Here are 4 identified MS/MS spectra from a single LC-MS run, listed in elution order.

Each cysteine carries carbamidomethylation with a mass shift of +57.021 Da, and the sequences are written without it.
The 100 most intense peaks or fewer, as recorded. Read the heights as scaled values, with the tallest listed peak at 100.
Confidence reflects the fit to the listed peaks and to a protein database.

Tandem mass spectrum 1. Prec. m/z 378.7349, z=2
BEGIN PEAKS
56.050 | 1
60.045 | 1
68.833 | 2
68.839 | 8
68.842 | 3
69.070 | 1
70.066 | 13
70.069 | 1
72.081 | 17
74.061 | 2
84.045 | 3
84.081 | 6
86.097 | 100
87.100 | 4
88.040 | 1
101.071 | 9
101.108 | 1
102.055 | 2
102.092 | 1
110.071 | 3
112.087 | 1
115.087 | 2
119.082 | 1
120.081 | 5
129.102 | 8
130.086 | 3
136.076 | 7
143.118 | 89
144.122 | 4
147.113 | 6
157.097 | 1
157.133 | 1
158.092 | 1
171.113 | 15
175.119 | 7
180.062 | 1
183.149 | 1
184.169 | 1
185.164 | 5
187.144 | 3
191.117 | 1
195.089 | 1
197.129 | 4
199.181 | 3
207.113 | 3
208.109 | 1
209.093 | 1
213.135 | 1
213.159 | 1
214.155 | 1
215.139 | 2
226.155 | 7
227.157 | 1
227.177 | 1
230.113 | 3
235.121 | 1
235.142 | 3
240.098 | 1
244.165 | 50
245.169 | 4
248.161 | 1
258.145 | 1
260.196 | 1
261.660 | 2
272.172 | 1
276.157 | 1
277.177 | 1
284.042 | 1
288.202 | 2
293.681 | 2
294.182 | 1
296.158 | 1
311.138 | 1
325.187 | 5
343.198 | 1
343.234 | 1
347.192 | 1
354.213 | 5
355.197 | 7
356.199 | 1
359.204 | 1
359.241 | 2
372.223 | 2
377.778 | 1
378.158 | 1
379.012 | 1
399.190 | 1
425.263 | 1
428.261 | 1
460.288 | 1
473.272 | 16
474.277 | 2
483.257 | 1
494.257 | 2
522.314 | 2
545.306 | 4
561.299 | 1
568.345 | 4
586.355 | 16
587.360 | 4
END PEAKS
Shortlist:
1. GLLTQPK 0.99
Formula: C34H61N9O10
Theoretical neutral mass: 755.4541 Da
Explained intensity: 77%
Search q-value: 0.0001
Taxon: Danio rerio
Assigned peaks: 70.066 [imm. P], 74.061 [imm. T], 84.045 [imm. Q-NH3], 84.081 [imm. K-NH3], 86.097 [imm. L/I], 87.100 [imm. L/I M+1], 101.071 [imm. Q], 101.108 [imm. K], 129.102 [y_1-H2O], 130.086 [y_1-NH3], 143.118 [a_2], 144.122 [a_2 M+1], 147.113 [y_1], 171.113 [b_2], 187.144 [int LT-CO], 197.129 [int LT-H2O], 199.181 [int LL-CO], 215.139 [int LT], 226.155 [y_2-H2O], 227.157 [y_2-H2O M+1], 227.177 [int LL], 230.113 [int TQ], 244.165 [y_2], 245.169 [y_2 M+1], 293.681 [y_5²⁺], 294.182 [y_5²⁺ M+1], 325.187 [int LTQ-H2O], 343.198 [int LTQ], 354.213 [y_3-H2O], 355.197 [y_3-NH3], 356.199 [y_3-NH3 M+1], 372.223 [y_3], 473.272 [y_4], 474.277 [y_4 M+1], 568.345 [y_5-H2O], 586.355 [y_5], 587.360 [y_5 M+1]

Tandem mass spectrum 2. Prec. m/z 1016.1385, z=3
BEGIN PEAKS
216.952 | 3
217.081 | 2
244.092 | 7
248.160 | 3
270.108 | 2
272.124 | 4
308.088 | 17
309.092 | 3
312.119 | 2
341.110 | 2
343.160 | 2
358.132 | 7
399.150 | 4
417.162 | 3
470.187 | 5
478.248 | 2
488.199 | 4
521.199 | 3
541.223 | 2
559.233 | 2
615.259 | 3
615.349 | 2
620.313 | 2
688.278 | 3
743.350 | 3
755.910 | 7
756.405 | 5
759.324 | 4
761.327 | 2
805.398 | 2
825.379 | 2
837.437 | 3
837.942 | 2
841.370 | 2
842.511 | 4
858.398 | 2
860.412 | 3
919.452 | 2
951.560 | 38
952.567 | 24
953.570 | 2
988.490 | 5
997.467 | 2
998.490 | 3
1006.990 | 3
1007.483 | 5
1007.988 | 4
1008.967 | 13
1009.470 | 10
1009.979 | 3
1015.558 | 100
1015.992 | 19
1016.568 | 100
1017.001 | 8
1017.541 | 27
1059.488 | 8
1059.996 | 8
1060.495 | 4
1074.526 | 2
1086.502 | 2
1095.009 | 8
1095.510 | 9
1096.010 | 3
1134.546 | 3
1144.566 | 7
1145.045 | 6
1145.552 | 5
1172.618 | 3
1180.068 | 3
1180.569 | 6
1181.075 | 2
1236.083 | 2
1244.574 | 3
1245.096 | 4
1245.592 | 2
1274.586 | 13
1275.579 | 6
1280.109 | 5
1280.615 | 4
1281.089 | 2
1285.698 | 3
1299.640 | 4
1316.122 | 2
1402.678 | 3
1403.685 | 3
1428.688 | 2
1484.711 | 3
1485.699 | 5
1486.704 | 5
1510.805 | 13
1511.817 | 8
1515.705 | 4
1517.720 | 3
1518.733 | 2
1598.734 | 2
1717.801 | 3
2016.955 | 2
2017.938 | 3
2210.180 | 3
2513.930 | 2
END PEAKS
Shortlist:
1. ASEEAAEAVATPTTAEDKPEENGQAATETK 0.99
Formula: C124H200N34O55
Theoretical neutral mass: 3045.3898 Da
Explained intensity: 27%
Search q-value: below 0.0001
Taxon: Danio rerio
Assigned peaks: 248.160 [y_2], 270.108 [b_3-H2O], 272.124 [int EAA], 343.160 [int AAEA], 399.150 [b_4-H2O], 417.162 [b_4], 470.187 [b_5-H2O], 478.248 [y_4], 488.199 [b_5], 541.223 [b_6-H2O], 559.233 [b_6], 615.259 [int PTTAED], 620.313 [y_6], 688.278 [b_7], 759.324 [b_8], 805.398 [y_8], 858.398 [b_9], 919.452 [y_9], 1008.967 [y_19²⁺], 1009.470 [y_19²⁺ M+1], 1009.979 [y_19²⁺ M+2], 1059.488 [y_20²⁺], 1059.996 [y_20²⁺ M+1], 1060.495 [y_20²⁺ M+2], 1086.502 [y_21-NH3²⁺], 1095.009 [y_21²⁺], 1095.510 [y_21²⁺ M+1], 1096.010 [y_21²⁺ M+2], 1144.566 [y_22²⁺], 1180.068 [y_23²⁺], 1180.569 [y_23²⁺ M+1], 1181.075 [y_23²⁺ M+2], 1236.083 [y_24-NH3²⁺], 1244.574 [y_24²⁺], 1274.586 [y_12], 1275.579 [y_12 M+1], 1280.109 [y_25²⁺], 1280.615 [y_25²⁺ M+1], 1402.678 [y_13], 1403.685 [y_13 M+1], 1517.720 [y_14], 1518.733 [y_14 M+1], 1717.801 [y_16], 2016.955 [y_19]

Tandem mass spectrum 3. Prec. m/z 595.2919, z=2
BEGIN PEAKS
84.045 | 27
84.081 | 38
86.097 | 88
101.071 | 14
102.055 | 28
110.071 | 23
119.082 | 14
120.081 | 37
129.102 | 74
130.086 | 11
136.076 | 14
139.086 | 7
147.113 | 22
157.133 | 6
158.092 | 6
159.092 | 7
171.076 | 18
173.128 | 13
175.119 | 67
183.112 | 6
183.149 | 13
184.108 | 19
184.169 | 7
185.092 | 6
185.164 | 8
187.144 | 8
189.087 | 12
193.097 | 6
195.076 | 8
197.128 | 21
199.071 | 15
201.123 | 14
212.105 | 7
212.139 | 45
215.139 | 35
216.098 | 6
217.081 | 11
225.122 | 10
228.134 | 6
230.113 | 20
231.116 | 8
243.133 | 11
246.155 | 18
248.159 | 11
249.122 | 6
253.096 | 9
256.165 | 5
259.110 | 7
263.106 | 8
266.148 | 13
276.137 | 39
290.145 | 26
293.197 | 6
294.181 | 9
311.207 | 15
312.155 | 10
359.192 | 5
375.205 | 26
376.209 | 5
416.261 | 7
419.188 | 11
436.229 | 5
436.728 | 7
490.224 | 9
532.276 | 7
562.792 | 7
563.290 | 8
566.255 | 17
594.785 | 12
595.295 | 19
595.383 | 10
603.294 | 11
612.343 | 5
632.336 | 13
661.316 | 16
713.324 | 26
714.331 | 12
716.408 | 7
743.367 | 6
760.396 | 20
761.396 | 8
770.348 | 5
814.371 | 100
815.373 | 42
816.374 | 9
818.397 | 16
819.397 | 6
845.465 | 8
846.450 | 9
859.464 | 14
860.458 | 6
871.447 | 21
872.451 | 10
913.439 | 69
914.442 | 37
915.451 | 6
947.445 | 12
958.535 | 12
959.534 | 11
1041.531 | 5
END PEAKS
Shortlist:
1. M[+15.9949]KVTFFEDR isolated at M+1 0.90
2. ELESQLEDAR 0.05
The evidence is split between these peptides.
Formula: C53H81N13O16S
Theoretical neutral mass: 1187.5645 Da
Explained intensity: 43%
Assigned peaks for the first candidate: 84.045 [imm. E-H2O], 84.081 [imm. K-NH3], 102.055 [imm. E], 120.081 [imm. F], 158.092 [y_1-NH3], 175.119 [y_1], 212.139 [b_2-CH4SO], 259.110 [b_2-NH3], 276.137 [b_2], 290.145 [y_2], 311.207 [b_3-CH4SO], 375.205 [b_3], 376.209 [b_3 M+1], 419.188 [y_3], 562.792 [parent-CH4SO²⁺], 563.290 [parent-CH4SO²⁺ M+1], 566.255 [y_4], 594.785 [parent²⁺], 713.324 [y_5], 714.331 [y_5 M+1], 814.371 [y_6], 815.373 [y_6 M+1], 816.374 [y_6 M+2], 913.439 [y_7], 914.442 [y_7 M+1], 915.451 [y_7 M+2], 1041.531 [y_8]

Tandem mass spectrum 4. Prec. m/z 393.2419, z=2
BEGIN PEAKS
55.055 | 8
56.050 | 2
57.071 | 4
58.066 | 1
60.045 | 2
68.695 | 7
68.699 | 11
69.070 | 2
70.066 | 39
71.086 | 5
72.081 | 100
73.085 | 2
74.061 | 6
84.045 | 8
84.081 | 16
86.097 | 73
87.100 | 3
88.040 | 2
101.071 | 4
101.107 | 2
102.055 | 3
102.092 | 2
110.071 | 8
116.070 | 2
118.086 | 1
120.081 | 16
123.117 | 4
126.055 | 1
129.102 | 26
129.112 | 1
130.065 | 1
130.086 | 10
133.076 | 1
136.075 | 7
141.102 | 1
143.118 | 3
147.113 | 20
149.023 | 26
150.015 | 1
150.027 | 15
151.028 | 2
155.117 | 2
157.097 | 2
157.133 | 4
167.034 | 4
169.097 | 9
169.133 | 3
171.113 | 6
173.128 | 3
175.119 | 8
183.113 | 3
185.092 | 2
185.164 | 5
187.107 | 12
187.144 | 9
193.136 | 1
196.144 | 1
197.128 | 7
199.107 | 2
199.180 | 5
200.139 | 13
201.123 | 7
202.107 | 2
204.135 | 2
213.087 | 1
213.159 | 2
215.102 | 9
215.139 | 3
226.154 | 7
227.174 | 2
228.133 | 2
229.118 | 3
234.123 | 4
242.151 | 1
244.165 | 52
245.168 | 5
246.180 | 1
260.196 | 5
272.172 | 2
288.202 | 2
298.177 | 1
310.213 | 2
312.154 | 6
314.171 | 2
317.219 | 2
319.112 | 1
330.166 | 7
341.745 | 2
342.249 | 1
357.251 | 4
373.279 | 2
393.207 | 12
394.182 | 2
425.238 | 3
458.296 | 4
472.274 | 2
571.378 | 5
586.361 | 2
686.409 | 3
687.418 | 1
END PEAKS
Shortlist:
1. VDLTLPK 0.99
Formula: C36H64N8O11
Theoretical neutral mass: 784.4695 Da
Explained intensity: 61%
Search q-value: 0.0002
Assigned peaks: 70.066 [imm. P], 72.081 [imm. V], 73.085 [imm. V M+1], 74.061 [imm. T], 84.081 [imm. K-NH3], 86.097 [imm. L/I], 87.100 [imm. L/I M+1], 88.040 [imm. D], 101.107 [imm. K], 129.102 [y_1-H2O], 130.086 [y_1-NH3], 147.113 [y_1], 187.107 [a_2], 187.144 [int LT-CO], 197.128 [int LT-H2O], 201.123 [int DL-CO], 215.102 [b_2], 215.139 [int LT], 226.154 [y_2-H2O], 229.118 [int DL], 244.165 [y_2], 245.168 [y_2 M+1], 312.154 [int DLT-H2O], 330.166 [int DLT], 357.251 [y_3], 458.296 [y_4], 571.378 [y_5], 686.409 [y_6], 687.418 [y_6 M+1]

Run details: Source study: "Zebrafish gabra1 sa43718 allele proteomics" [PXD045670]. Organism of origin: Danio rerio. TCA precipitation, PreOmics iST tryptic digestion, C18 nanoLC (180 min gradient), Q Exactive Plus DDA top10 positive mode, label-free spectral counts. The sample: material: whole brain homogenate. Digestion was done with trypsin.